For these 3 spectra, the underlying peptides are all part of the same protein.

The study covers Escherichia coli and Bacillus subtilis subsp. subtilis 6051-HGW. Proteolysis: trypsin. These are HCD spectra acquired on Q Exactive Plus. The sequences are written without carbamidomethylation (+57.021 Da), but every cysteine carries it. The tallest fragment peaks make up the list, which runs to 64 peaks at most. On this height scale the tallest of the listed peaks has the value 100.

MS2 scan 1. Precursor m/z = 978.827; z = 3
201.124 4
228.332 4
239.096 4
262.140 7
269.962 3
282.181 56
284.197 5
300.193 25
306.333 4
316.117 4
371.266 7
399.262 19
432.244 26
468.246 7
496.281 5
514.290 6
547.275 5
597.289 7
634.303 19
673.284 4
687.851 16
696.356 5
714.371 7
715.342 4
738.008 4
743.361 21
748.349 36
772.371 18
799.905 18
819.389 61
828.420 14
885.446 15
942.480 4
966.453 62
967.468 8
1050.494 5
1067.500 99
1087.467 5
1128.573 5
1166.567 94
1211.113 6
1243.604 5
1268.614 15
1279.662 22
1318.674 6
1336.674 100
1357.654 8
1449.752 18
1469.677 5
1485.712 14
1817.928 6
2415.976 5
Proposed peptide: VSIVDAEGKTQDGGQIGIVTFANSDGLDK (confidence 99%)
Peaks accounted for: 262.140 y2 | 432.244 y4 | 547.275 y5 | 634.303 y6 | 748.349 y7 | 819.389 y8 | 966.453 y9 | 1067.500 y10 | 1166.567 y11 | 1279.662 y12 | 1336.674 y13 | 1449.752 y14 | 1211.113 y24^2+ | 1268.614 y25^2+ | 300.193 b3 | 399.262 b4 | 514.290 b5 | 714.371 b7 | 1128.573 b11 | 1243.604 b12 | 1357.654 b14 | 1485.712 b15 | 743.361 b15^2+ | 799.905 b16^2+ | 828.420 b17^2+ | 1050.494 y10-17 | 1318.674 y13-18 | 282.181 b3-18 | 496.281 b5-18 | 696.356 b7-18 | 371.266 a4 | 201.124 int SI | 284.197 int IGI

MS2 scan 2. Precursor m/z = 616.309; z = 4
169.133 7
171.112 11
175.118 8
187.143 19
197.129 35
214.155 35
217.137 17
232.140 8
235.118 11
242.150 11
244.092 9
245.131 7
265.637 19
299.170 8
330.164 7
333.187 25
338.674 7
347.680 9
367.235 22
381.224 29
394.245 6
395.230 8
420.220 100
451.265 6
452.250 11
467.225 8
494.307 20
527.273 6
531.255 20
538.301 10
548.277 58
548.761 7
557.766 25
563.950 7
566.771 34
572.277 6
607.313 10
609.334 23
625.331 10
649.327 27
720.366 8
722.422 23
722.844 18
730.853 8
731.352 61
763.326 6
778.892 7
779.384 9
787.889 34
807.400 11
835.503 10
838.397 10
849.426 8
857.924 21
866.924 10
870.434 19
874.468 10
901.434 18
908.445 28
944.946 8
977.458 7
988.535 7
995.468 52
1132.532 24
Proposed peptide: QIGLGSSSGTIDTIHSTSATQSTGR (confidence 99%)
Peaks accounted for: 175.118 y1 | 232.140 y2 | 333.187 y3 | 420.220 y4 | 548.277 y5 | 649.327 y6 | 720.366 y7 | 807.400 y8 | 908.445 y9 | 995.468 y10 | 1132.532 y11 | 566.771 y11^2+ | 731.352 y14^2+ | 787.889 y15^2+ | 866.924 y17^2+ | 242.150 b2 | 299.170 b3 | 531.255 y5-17 | 265.637 y5-18^2+ | 977.458 y10-18 | 557.766 y11-18^2+ | 722.844 y14-17^2+ | 778.892 y15-18^2+ | 779.384 y15-17^2+ | 857.924 y17-18^2+ | 901.434 y18-18^2+ | 944.946 y19-18^2+ | 394.245 b4-18 | 395.230 b4-17 | 451.265 b5-18 | 452.250 b5-17 | 538.301 b6-18 | 625.331 b7-18 | 870.434 b10-18 | 214.155 a2 | 171.112 int IG | 330.164 int TID | 467.225 int DTIH

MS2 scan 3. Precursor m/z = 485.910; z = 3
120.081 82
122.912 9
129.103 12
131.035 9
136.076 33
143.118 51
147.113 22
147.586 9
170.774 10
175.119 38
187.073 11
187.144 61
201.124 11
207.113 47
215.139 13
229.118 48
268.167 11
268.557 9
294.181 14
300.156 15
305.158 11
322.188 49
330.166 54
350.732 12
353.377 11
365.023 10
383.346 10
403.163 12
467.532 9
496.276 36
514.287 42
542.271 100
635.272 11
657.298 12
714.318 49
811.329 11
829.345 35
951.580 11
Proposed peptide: TLDLAIDGDGYFR (confidence 99%)
Peaks accounted for: 175.119 y1 | 322.188 y2 | 542.271 y4 | 657.298 y5 | 714.318 y6 | 829.345 y7 | 215.139 b2 | 330.166 b3 | 514.287 b5 | 305.158 y2-17 | 811.329 y7-18 | 496.276 b5-18 | 187.144 a2 | 201.124 int LD-28 | 229.118 int LD | 300.156 int DLA | 120.081 immonium F | 136.076 immonium Y

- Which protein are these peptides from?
  Flagellar basal-body rod protein FlgG (flgG, P23446, Bacillus subtilis).

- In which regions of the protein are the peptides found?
  QIGLGSSSGTIDTIHSTSATQSTGR (66-90), TLDLAIDGDGYFR (91-103), VSIVDAEGKTQDGGQIGIVTFANSDGLDK (159-187).

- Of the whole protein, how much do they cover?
  67 out of 264 residues (25%).